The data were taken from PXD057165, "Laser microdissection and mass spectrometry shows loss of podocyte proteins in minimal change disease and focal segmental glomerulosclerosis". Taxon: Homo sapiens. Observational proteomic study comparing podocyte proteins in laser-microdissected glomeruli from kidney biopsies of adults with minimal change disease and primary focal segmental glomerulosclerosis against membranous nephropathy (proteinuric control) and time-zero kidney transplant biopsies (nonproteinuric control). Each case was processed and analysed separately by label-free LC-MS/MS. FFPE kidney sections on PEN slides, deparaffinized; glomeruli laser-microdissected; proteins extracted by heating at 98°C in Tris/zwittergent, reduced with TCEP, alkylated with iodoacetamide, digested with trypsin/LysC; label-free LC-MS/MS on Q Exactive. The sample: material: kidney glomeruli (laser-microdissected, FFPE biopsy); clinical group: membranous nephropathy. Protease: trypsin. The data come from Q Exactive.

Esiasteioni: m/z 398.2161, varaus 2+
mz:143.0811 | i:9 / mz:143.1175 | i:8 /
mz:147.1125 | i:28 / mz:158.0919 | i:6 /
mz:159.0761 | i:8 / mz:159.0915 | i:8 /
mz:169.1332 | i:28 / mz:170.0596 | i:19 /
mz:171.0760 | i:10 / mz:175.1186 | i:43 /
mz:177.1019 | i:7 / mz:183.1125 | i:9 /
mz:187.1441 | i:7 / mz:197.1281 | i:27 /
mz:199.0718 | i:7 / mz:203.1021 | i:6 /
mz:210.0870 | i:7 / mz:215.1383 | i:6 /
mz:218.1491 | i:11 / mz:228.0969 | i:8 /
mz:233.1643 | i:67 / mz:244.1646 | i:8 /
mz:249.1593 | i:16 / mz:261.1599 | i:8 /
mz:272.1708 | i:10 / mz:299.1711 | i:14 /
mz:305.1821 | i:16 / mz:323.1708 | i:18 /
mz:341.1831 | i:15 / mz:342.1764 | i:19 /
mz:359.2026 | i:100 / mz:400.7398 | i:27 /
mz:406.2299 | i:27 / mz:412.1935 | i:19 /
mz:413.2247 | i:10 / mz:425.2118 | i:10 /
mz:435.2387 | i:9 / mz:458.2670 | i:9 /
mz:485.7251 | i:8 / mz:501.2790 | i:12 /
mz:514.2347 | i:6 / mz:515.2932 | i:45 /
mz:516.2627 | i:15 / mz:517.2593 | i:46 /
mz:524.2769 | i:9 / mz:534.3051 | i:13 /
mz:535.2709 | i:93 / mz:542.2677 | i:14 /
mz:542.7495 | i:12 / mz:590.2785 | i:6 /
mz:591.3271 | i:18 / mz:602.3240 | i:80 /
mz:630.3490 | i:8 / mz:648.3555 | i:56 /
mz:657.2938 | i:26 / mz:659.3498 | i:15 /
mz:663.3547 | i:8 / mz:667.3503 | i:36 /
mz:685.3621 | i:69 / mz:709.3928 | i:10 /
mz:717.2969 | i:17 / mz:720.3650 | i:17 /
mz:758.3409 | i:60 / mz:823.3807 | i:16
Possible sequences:
1) FLETSAK, 0.50
2) FIETSAK, 0.50
Neutral mass: 794.418 Da
Fragment assignments (first sequence): 535.2709: y5 | 233.1643: a2 | 648.3555: y6 | 517.2593: y5-18 | 147.1125: y1 | 406.2299: y4 | 305.1821: y3 | 218.1491: y2 | 261.1599: b2 | 630.3490: y6-18